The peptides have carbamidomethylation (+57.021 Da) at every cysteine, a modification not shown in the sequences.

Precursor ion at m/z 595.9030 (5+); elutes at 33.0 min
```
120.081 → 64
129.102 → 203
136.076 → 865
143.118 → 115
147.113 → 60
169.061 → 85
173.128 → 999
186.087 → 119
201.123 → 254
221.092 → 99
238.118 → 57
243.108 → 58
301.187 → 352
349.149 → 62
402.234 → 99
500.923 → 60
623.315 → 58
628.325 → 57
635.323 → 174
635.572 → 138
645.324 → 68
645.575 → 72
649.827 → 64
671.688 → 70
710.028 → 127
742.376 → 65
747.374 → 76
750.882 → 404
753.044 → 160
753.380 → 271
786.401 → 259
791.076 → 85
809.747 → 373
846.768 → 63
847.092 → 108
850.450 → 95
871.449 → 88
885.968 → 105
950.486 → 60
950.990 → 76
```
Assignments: 147.11 = y(1) +K, 301.19 = y(3) +PG, 402.23 = y(4) +T, 750.88 = y(14)(2+), 500.92 = y(14)(3+), 786.40 = y(15)(2+) +A, 850.45 = y(16)(2+) +K, 885.97 = y(17)(2+) +A, 950.49 = y(18)(2+) +E, 671.69 = y(19)(3+) +L, 710.03 = y(20)(3+) +D, 753.04 = y(21)(3+) +E, 809.75 = y(23)(3+) +GL, 871.45 = y(25)(3+) +GQ, 201.12 = b(2) +SL, 129.10 = y(1)-18, 173.13 = a(2), 186.09 = int GQ, 221.09 = int YG, 243.11 = int GQG, 349.15 = int YGQ, 136.08 = imm. Y, 753.38 = y(21)(3+) isotope, 950.99 = y(18)(2+) isotope
Candidate: SLYGQGLEDLEAKAPPRPQGHEAETPGK
Assignment confidence: 99%
PTMs: none
Molecular formula: C129H203N37O44
Intensity explained: 80%
Neutral mass: 2974.479 Da
Order not fixed by the main ion series: S1-L2, G4-Q5, G6-L7, P15-E24, P26-G27

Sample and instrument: Sample details: run type: standard. Fragmentation: HCD. Sample: chemically synthesised peptides.